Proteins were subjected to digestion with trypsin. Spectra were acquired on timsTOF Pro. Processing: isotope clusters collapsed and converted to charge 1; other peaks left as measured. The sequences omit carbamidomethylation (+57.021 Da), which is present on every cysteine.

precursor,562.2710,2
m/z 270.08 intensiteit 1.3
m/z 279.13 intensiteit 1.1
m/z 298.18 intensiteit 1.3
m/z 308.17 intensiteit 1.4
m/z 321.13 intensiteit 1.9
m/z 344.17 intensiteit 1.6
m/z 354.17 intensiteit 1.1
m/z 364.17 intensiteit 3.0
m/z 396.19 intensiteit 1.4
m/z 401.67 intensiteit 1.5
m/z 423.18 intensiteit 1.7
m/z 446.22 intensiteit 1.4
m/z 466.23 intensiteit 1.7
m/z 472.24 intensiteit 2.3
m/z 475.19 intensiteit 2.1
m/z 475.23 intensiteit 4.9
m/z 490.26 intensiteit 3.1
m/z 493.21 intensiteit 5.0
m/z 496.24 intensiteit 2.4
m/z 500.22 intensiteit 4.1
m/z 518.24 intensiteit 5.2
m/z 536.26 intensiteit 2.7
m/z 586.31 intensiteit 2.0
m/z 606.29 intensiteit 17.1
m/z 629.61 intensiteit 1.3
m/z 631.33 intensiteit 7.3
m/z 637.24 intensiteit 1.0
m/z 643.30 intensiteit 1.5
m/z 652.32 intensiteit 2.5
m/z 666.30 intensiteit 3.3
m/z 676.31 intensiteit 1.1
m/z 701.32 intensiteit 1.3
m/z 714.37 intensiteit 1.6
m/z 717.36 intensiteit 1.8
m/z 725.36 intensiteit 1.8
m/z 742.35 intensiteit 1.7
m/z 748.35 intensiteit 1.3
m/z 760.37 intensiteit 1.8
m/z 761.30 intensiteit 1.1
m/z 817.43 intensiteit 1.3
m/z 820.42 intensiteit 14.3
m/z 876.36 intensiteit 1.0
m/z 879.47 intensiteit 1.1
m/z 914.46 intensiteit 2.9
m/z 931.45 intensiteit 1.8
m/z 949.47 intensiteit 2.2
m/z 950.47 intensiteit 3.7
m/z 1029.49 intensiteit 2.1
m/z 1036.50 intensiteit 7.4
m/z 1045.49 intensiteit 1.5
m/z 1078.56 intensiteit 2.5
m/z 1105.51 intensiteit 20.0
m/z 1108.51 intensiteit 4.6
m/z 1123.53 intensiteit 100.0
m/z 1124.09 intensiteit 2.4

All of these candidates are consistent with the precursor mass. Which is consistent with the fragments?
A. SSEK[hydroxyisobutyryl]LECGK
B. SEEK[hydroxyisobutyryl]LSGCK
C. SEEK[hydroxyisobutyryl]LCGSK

Candidate A, SSEK[hydroxyisobutyryl]LECGK. b and y ions matched to peaks: 10 for A, 3 for B and 1 for C.

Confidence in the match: highly likely, 90%
Matched peaks: 364.17: y3, 466.23: y7-H2O²⁺, 475.19: y4-H2O, 475.23: y7²⁺, 493.21: y4, 518.24: b4, 586.31: EK[hydroxyisobutyryl]LE internal, 606.29: y5, 631.33: b5, 742.35: b6-H2O, 760.37: b6, 820.42: y6, 931.45: y7-H2O, 949.47: y7, 1036.50: y8, 1123.53: parent